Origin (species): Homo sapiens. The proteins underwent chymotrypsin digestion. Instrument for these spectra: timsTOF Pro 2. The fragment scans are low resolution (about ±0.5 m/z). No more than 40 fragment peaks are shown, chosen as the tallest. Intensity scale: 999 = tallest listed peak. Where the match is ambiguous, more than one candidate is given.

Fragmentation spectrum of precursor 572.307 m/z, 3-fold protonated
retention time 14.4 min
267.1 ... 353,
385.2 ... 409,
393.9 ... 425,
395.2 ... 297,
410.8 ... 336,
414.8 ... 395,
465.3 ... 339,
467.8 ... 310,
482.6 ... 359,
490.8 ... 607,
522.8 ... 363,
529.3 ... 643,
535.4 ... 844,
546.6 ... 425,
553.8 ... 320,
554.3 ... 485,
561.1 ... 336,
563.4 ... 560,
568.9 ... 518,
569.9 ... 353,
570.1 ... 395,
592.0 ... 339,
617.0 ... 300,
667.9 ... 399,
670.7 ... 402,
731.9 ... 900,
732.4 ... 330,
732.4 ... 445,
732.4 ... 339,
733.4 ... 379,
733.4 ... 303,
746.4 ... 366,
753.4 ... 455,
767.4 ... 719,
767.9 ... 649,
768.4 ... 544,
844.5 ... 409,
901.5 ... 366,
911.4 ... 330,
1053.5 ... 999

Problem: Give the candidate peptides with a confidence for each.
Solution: RHGVIVAADSRATAGAY
Conf.: probable, 90%

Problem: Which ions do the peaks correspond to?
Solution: y9 at 911.4; y11 +AA at 1053.5; b5 at 563.4; b13^2 at 667.9; b15^2 +AG at 731.9; b16^2 +A at 767.4